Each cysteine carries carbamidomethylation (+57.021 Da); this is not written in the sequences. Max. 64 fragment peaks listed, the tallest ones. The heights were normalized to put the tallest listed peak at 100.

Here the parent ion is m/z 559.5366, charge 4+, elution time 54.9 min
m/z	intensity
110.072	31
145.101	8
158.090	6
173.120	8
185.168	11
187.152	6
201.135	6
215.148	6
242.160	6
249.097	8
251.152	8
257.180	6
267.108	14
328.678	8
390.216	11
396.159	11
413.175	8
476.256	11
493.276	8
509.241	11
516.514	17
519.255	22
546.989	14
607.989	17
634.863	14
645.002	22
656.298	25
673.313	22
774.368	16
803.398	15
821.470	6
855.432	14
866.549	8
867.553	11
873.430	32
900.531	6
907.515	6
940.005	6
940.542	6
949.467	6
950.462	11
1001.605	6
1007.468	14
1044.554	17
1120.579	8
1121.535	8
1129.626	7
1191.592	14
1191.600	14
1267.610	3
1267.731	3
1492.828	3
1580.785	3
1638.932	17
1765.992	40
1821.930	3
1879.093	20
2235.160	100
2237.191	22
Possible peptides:
  ATIEHEILHALGFFHEQSR (good)
PTMs: none | Molecular formula: C101H151N29O29 | Monoisotopic mass: 2234.1232 Da | Precursor error: -2.7 ppm | Matched intensity: 19% | Cleavages seen: 6 of 18 | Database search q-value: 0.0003 | Observed mass: 2234.117 Da
Peak annotations: 110.07: imm H, 158.09: y1-NH3, 390.22: y3, 519.26: y4, 656.30: y5, 950.46: y7, 1007.47: y8, 1044.55: b9, 1191.59: y10

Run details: The protease used was trypsin.